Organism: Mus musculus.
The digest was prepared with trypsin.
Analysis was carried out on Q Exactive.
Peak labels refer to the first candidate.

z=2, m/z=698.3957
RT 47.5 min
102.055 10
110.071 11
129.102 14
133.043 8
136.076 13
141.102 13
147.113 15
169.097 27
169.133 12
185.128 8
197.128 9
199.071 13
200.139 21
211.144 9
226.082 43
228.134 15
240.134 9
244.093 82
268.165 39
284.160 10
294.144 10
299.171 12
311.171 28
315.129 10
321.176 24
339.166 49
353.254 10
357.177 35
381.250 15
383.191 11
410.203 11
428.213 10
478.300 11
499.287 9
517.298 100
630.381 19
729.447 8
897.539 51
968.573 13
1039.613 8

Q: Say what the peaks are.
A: a1 102.055; y1-18 129.102; int AP-28 141.102; y1 147.113; int AP 169.097; int PV-28 169.133; int LA 185.128; int PV 197.128; int NL-28 200.139; int LP 211.144; b2-18 226.082; int NL 228.134; int AAP 240.134; b2 244.093; int PAV 268.165; int PVS 284.160; int NLA 299.171; int AAPA 311.171; y3 321.176; b3-18 339.166; b3 357.177; int PAVL 381.250; b4-18 410.203; b4 428.213; int PAVLP 478.300; y5-18 499.287; y5 517.298; y6 630.381; y7 729.447; y9 897.539; y10 968.573; y11 1039.613

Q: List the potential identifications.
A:
* ENLAAPAVLPVSSK (prob. 0.99)

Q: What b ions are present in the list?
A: b2, b3 and b4.